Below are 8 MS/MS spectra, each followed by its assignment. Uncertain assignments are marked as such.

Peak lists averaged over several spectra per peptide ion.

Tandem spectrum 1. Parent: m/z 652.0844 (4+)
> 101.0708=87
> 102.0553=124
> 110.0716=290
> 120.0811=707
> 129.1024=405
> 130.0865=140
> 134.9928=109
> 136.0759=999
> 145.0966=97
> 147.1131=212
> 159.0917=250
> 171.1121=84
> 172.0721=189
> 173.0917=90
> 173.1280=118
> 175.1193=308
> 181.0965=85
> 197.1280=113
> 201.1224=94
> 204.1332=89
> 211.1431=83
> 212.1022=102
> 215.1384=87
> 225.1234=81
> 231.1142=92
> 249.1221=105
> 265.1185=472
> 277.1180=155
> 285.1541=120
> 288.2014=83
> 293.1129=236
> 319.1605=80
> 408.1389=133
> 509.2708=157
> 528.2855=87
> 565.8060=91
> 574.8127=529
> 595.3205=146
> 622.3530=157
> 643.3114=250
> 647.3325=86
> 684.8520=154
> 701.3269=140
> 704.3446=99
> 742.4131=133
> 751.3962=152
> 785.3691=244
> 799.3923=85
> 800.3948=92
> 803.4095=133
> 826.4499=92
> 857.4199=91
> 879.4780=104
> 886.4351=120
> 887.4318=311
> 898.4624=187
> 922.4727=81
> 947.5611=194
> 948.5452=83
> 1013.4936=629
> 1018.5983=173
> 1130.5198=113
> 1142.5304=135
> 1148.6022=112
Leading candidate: EKTQSLFANAFGYPATHTIQAPGR
Posterior probability: 90%
Modifications: none
Elemental formula: C117H177N33O35
Matched intensity: 40%
Protein: Galactokinase (galK, P0A6T3)
Peak assignments: 101.0708 is imm Q, 102.0553 is a1, 110.0716 is imm H, 120.0811 is imm F, 136.0759 is imm Y, 175.1193 is y1, 528.2855 is y5, 565.8060 is y11-H2O++, 574.8127 is y11++, 647.3325 is y12-H2O++, 684.8520 is y13++, 742.4131 is y7, 785.3691 is y15-NH3++, 879.4780 is y8, 886.4351 is y17++, 887.4318 is b8-H2O, 1130.5198 is b21-NH3++, 1148.6022 is y11

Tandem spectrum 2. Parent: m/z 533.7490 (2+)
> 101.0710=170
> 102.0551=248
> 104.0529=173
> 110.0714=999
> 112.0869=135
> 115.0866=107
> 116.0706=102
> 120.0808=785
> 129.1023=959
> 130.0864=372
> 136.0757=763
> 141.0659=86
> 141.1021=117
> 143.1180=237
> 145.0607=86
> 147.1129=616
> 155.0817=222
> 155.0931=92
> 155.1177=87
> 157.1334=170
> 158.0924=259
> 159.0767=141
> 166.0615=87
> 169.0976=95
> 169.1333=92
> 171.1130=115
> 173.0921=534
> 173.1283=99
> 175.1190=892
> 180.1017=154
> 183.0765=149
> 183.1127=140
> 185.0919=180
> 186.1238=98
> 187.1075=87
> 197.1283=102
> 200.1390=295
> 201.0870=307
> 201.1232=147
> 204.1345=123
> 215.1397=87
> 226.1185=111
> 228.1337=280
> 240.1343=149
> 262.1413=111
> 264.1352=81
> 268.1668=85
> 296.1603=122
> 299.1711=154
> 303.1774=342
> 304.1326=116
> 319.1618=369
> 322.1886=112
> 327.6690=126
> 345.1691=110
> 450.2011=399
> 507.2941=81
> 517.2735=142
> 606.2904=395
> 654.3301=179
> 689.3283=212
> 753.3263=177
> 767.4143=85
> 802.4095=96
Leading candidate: EALM[Oxidation]GVMGDK
Posterior probability: 99%
Modifications: oxidation on M4
Elemental formula: C43H75N11O16S2
Matched intensity: 36%
Protein: Protein translocase subunit SecD (secD, P0AG90)
Peak assignments: 102.0551 is a1, 104.0529 is imm M, 129.1023 is y1-H2O, 130.0864 is y1-NH3, 147.1129 is y1, 173.0921 is a2, 183.0765 is b2-H2O, 201.0870 is b2, 262.1413 is y2, 296.1603 is b3-H2O, 304.1326 is internal M[Oxidation]GV, 319.1618 is y3, 450.2011 is y4, 606.2904 is y6, 689.3283 is y7-CH4SO, 753.3263 is y7, 802.4095 is y8-CH4SO

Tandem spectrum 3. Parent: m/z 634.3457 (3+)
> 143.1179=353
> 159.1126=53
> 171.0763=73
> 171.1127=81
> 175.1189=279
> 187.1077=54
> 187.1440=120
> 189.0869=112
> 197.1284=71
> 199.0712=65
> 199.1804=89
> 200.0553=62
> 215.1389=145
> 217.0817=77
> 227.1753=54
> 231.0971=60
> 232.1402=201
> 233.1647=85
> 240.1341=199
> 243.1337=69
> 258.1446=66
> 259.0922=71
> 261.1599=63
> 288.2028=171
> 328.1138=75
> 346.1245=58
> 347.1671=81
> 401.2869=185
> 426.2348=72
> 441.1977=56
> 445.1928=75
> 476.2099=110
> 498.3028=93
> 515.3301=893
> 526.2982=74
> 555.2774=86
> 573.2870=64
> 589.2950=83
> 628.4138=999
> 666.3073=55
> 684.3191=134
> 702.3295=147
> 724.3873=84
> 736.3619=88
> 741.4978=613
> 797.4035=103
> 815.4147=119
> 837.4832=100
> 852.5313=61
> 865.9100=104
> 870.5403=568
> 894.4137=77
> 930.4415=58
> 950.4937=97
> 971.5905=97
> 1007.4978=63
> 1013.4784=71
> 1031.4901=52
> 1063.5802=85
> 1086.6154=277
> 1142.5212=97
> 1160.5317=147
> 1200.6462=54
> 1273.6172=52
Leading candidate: EKSVEELN[Deamidated]TELLNLLR
Posterior probability: 99%
Modifications: deamidation on N8
Elemental formula: C82H141N21O30
Matched intensity: 74%
Protein: Large ribosomal subunit protein uL29 (rpmC, P0A7M6)
Peak assignments: 159.1126 is internal SV-CO, 175.1189 is y1, 187.1077 is internal SV, 189.0869 is internal N[Deamidated]T-CO, 199.0712 is internal N[Deamidated]T-H2O, 199.1804 is internal LL-CO, 215.1389 is internal EL-CO, 217.0817 is internal N[Deamidated]T, 227.1753 is internal LL, 231.0971 is internal TE, 240.1341 is b2-H2O, 243.1337 is internal EL, 258.1446 is b2, 259.0922 is internal EE, 288.2028 is y2, 328.1138 is internal N[Deamidated]TE-H2O, 346.1245 is internal N[Deamidated]TE, 401.2869 is y3, 426.2348 is b4-H2O, 445.1928 is internal SVEE, 498.3028 is y4-NH3, 515.3301 is y4, 555.2774 is b5-H2O, 573.2870 is b5, 628.4138 is y5, 684.3191 is b6-H2O, 702.3295 is b6, 741.4978 is y6, 797.4035 is b7-H2O, 815.4147 is b7, 852.5313 is y7-H2O, 870.5403 is y7, 930.4415 is b8, 971.5905 is y8, 1013.4784 is b9-H2O, 1031.4901 is b9, 1086.6154 is y9, 1142.5212 is b10-H2O, 1160.5317 is b10, 1273.6172 is b11

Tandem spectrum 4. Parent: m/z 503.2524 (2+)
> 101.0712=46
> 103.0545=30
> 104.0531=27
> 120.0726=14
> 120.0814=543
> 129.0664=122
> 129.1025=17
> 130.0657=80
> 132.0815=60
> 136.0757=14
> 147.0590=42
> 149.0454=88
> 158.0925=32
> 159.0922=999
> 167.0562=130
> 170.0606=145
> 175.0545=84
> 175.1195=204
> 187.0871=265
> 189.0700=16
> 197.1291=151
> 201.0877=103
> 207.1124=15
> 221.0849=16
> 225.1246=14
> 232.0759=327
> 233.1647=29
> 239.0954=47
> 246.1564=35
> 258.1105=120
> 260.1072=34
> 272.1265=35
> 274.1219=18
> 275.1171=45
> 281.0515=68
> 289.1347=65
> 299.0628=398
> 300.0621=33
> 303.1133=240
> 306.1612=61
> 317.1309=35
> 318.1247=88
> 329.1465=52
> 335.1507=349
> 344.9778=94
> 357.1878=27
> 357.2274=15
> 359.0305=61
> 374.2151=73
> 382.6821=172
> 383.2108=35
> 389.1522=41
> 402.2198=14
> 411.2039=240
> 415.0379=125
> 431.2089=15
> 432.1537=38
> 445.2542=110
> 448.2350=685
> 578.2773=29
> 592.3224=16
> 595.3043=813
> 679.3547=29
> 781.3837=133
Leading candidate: E[Glu->pyro-Glu]IWFLC[Carbamidomethyl]R
Posterior probability: 99%
Modifications: cyclisation to pyroglutamate on E1 and carbamidomethylation on C6
Elemental formula: C48H68N12O10S
Matched intensity: 56%
Protein: 1,4-dihydroxy-2-naphthoyl-CoA synthase (menB, P0ABU0)
Peak assignments: 120.0814 is imm F, 158.0925 is y1-NH3, 159.0922 is imm W, 175.1195 is y1, 197.1291 is a2, 207.1124 is b2-H2O, 225.1246 is b2, 274.1219 is internal LC[Carbamidomethyl], 318.1247 is y2-NH3, 335.1507 is y2, 382.6821 is y5-NH3++, 383.2108 is a3, 411.2039 is b3, 431.2089 is y3-NH3, 448.2350 is y3, 578.2773 is y4-NH3, 595.3043 is y4, 781.3837 is y5

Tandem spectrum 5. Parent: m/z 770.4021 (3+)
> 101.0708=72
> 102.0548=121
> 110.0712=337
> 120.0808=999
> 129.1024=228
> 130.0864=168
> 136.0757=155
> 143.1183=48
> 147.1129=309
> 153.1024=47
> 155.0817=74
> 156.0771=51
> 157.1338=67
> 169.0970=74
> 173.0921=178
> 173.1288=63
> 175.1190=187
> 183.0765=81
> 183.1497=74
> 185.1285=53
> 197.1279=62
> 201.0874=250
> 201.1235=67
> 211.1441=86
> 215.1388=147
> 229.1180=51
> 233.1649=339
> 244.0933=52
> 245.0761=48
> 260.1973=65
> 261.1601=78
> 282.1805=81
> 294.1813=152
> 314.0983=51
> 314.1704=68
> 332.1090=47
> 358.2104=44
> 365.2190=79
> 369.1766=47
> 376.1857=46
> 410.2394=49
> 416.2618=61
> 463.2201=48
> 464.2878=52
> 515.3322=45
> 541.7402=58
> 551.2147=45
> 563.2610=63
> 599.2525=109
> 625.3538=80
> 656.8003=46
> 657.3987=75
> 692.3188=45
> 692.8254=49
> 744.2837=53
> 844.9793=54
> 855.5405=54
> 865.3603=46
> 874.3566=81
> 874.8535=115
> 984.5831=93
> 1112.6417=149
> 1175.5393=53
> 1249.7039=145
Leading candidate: EALENGISM[Oxidation]VHQELNLVLQR
Posterior probability: 90%
Modifications: oxidation on M9
Elemental formula: C98H165N29O33S
Matched intensity: 28%
Protein: Galactose/methyl galactoside import ATP-binding protein MglA (mglA, P0AAG8)
Peak assignments: 101.0708 is imm Q, 102.0548 is a1, 110.0712 is imm H, 173.0921 is a2, 175.1190 is y1, 183.0765 is b2-H2O, 201.0874 is b2, 314.1704 is b3, 416.2618 is y3, 515.3322 is y4, 625.3538 is y10++, 855.5405 is y7, 984.5831 is y8, 1112.6417 is y9, 1249.7039 is y10

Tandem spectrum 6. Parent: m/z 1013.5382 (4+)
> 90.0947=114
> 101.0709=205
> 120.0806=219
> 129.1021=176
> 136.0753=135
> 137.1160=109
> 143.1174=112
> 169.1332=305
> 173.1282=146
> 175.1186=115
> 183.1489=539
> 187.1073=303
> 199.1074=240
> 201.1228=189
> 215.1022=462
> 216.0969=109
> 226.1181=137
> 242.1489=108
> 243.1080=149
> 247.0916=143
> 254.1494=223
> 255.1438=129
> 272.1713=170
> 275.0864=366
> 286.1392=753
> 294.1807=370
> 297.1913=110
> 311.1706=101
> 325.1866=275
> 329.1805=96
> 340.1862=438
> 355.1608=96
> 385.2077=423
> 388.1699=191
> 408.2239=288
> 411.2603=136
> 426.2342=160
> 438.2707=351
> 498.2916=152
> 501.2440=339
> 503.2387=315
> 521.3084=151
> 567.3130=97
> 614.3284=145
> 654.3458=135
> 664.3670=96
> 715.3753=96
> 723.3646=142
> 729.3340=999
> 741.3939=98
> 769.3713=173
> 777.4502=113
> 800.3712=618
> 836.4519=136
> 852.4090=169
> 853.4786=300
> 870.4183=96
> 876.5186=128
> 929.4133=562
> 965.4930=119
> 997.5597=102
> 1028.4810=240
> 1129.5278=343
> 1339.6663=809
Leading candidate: DVAVLNQLPLVEPEIVPVGATIDDTLPITVEAPEAC[Carbamidomethyl]PR
Posterior probability: 90%
Modifications: carbamidomethylation on C36
Elemental formula: C180H296N44O59S
Matched intensity: 59%
Peak assignments: 101.0709 is imm Q, 173.1282 is internal TV-CO, 175.1186 is y1, 187.1073 is a2, 201.1228 is internal TV, 215.1022 is b2, 242.1489 is internal QL, 243.1080 is internal NQ, 254.1494 is internal PVG, 255.1438 is y2-NH3, 272.1713 is y2, 286.1392 is b3, 325.1866 is internal PVGA, 329.1805 is internal VGAT, 340.1862 is internal PEI, 385.2077 is b4, 411.2603 is internal PITV, 426.2342 is internal PVGAT, 498.2916 is b5, 503.2387 is y4, 723.3646 is b7-NH3, 729.3340 is y6, 800.3712 is y7, 836.4519 is b8-NH3, 853.4786 is b8, 929.4133 is y8, 1028.4810 is y9, 1129.5278 is y10, 1339.6663 is y12

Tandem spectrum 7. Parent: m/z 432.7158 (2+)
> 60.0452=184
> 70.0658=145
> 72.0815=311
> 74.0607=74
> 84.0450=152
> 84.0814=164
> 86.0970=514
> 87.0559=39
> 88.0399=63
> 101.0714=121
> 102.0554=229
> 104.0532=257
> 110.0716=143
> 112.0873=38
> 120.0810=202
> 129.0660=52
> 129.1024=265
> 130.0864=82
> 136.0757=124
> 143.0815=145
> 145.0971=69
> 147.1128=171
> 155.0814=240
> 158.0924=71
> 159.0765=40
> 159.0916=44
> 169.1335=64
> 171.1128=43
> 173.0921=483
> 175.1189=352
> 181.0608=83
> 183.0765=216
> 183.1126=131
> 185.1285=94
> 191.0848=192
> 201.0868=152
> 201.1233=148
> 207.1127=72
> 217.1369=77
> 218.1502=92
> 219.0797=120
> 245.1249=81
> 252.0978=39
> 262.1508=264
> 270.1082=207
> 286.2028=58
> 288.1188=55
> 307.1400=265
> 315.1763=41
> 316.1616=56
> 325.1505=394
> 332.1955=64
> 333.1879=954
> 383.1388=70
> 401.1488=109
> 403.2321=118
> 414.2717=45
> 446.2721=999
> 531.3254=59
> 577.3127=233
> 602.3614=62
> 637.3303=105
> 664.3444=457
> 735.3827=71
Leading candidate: EASMLASR
Posterior probability: 99%
Modifications: none
Elemental formula: C34H61N11O13S
Matched intensity: 60%
Protein: T-protein (tyrA, P07023)
Peak assignments: 60.0452 is imm S, 84.0450 is imm E-H2O, 86.0970 is imm L/I, 102.0554 is a1, 104.0532 is imm M, 112.0873 is imm R-NH3, 158.0924 is y1-NH3, 159.0765 is internal AS, 173.0921 is a2, 175.1189 is y1, 183.0765 is b2-H2O, 185.1285 is internal LA, 191.0848 is internal SM-CO, 201.0868 is b2, 219.0797 is internal SM, 245.1249 is y2-NH3, 262.1508 is y2, 270.1082 is b3-H2O, 288.1188 is b3, 315.1763 is y3-H2O, 316.1616 is y3-NH3, 333.1879 is y3, 401.1488 is b4-H2O, 446.2721 is y4, 577.3127 is y5, 664.3444 is y6, 735.3827 is y7

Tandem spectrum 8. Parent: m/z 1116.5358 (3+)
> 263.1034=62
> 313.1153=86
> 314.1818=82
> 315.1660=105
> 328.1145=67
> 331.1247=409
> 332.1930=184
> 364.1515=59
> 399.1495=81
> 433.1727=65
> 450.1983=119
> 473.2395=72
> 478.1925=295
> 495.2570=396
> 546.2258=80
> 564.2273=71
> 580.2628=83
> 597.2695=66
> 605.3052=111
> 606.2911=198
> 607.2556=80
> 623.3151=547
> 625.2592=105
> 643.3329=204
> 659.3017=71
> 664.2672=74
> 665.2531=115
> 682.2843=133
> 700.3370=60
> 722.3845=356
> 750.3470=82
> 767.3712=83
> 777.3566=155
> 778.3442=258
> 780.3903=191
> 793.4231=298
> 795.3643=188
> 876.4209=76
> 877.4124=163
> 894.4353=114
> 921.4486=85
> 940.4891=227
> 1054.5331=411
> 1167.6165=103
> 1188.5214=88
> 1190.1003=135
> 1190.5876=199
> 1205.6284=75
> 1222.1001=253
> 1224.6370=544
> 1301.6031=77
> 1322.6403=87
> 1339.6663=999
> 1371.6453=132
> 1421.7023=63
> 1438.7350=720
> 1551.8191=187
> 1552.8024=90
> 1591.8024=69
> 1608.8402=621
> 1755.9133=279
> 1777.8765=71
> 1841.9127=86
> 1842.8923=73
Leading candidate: ESEAFIEVPLFDEPM[Oxidation]LLAIYEDHPWANR
Posterior probability: 60%
Peak assignments: 328.1145 is b3-H2O, 399.1495 is b4-H2O, 546.2258 is b5-H2O, 564.2273 is b5, 643.3329 is y5, 659.3017 is b6-H2O, 780.3903 is y6, 877.4124 is y7-H2O, 921.4486 is y15++, 1190.1003 is y20-CH4SO++, 1190.5876 is y20-CH4SO++ isotope, 1222.1001 is y20++, 1371.6453 is y11, 1841.9127 is y15, 1842.8923 is y15 isotope

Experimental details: Origin (species): Escherichia coli. Precursor fragmentation: HCD.